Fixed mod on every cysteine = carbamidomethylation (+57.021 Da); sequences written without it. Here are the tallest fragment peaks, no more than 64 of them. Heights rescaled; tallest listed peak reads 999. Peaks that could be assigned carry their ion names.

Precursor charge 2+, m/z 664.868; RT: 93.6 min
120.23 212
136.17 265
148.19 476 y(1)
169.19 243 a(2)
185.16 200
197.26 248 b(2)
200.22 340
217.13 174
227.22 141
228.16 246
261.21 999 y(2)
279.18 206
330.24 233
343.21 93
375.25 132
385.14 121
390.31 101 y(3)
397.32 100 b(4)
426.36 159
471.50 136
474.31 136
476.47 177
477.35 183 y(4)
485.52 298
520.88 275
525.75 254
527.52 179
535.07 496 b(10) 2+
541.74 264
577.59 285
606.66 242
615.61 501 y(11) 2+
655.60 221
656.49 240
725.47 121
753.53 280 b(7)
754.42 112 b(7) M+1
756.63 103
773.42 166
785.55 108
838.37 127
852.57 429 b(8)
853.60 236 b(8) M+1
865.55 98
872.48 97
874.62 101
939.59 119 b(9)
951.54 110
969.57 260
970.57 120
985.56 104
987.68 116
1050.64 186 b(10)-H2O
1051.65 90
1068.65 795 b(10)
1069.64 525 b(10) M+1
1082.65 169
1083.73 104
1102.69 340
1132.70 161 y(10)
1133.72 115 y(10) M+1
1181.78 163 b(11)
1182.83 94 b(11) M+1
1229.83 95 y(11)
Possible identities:
1. VPSLKDLVSELE - near certain
Formula: C59H101N13O21 | Share of listed intensity explained: 47% | Measured neutral mass: 1327.721 Da

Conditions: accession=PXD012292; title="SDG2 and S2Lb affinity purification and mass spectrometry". The analysed material came from Arabidopsis thaliana. Experimental condition: material: seedlings; time: 10 days old. The digest was prepared with trypsin. Instrument | Orbitrap Fusion. MS2 resolution: low (0.5 m/z tolerance).